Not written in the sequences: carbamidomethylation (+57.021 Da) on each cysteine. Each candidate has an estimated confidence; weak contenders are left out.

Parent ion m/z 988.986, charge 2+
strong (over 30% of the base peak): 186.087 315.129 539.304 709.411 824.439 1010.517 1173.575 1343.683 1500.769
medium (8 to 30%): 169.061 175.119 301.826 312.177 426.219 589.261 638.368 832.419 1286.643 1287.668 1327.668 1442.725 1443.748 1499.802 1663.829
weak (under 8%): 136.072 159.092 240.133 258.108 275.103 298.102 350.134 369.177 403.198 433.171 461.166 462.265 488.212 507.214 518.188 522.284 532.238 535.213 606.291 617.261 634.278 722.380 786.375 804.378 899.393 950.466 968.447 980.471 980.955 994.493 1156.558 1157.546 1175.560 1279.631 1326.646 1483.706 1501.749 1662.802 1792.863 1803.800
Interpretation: GQEYGVGLYWDAVLNHR
Posterior probability: 0.99
Modified residues: none
Elemental formula: C90H129N25O26
Cleavages seen: 14 of 16
Organism: Sordaria macrospora
Matched peaks: y(1) (175.12) | y(2) (312.18) | y(3) (426.22) | y(4) (539.30) | y(5) (638.37) | y(6) (709.41) | y(7) (824.44) | y(8) (1010.52) | y(9) (1173.58) | y(10) (1286.64) | y(11) (1343.68) | b(2) (186.09) | b(3) (315.13) | b(5) (535.21) | b(6) (634.28) | b(8) (804.38) | y(4)-NH3 (522.28) | y(9)-NH3 (1156.56) | y(11)-NH3 (1326.65) | b(2)-NH3 (169.06) | b(3)-NH3 (298.10) | b(4)-NH3 (461.17) | b(5)-NH3 (518.19) | b(6)-NH3 (617.26) | b(8)-H2O (786.38) | a(6) (606.29) | precursor-NH3^2 (980.47) | internal QE (258.11) | internal EYG (350.13) | immonium W (159.09)

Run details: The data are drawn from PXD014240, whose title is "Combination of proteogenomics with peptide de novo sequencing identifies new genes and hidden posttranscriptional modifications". The sample under study is from Sordaria macrospora. Sample conditions: strain: R19027 (wild type); genotype: wild type; genome: PRJNA391581; material: mycelium; time: 7 days; medium: BMM liquid medium; method: trypsin digestion, pH 8. The protein sample was treated with trypsin for digestion.